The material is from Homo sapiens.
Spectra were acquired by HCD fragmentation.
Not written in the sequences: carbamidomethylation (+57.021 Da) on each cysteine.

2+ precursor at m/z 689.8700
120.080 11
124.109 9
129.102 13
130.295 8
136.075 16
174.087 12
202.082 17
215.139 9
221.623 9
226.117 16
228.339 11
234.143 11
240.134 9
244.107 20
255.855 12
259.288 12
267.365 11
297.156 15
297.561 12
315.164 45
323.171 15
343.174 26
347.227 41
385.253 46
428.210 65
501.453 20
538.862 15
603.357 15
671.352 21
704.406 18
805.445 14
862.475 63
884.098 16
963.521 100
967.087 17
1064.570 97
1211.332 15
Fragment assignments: 120.080: Imm-F | 174.087: a2 | 202.082: b2 | 215.139: int LT | 297.156: b3-H2O | 315.164: b3 | 385.253: y3 | 603.357: y5 | 704.406: y6 | 805.445: y7 | 862.475: y8 | 963.521: y9 | 1064.570: y10
Possible identities:
- NSLTTGTTAFPLR: 0.99
Theoretical neutral mass: 1377.7252 Da
Share of listed intensity explained: 52%
Bond coverage: 8 of 12
Organism: Homo sapiens
Order not shown by the fragments: N1-S2, A9-F10, P11-R13